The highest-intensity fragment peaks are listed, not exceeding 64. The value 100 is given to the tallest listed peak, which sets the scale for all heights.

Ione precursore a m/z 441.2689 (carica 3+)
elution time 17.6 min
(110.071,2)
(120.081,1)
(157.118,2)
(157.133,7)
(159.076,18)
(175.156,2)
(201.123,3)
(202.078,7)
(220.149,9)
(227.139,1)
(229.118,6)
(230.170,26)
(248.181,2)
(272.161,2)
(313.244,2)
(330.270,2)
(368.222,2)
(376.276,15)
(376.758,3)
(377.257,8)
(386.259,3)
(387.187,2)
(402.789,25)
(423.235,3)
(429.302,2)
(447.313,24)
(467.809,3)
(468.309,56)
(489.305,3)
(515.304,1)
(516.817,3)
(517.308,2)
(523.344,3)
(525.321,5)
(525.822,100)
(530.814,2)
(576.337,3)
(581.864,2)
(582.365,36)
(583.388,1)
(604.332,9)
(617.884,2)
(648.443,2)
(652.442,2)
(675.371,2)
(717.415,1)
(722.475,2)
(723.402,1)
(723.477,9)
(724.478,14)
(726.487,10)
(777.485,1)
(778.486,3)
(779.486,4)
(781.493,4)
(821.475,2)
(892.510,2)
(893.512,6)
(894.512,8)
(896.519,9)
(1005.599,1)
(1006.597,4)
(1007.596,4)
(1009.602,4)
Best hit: SAIDMK[TMT6plex]AK[TMT6plex] - 99%
Elemental formula: C52[13C]8H106N12[15N]2O16S
Calculated monoisotopic mass: 1320.7841 Da
Precursor mass error: +0.6 ppm
Share of listed intensity explained: 67%
Identified fragments: b2+ = 159.076 | int(ID-CO) = 201.123 | int(ID) = 229.118 | cleaved tag = 230.170 | b3+ = 272.161 | y1+ = 376.276 | b4+ = 387.187 | y3++ = 402.789 | y2-H2O+ = 429.302 | y2+ = 447.313 | y4++ = 468.309 | int(MK[TMT6plex]) = 489.305 | y5-H2O++ = 516.817 | y5-NH3++ = 517.308 | y5++ = 525.822 | y6++ = 582.365 | int(DMK[TMT6plex]) = 604.332 | y7++ = 617.884 | int(DMK[TMT6plex]A) = 675.371 | int(IDMK[TMT6plex]) = 717.415

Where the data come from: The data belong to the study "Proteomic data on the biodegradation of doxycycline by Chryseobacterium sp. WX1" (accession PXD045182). Derived from Chryseobacterium sp. P567. The sample: strain: WX1; material: cells; time: 24 h; medium: doxycycline degradation medium. Enzyme: trypsin. Instrument = Orbitrap Exploris 480; fragmentation = HCD.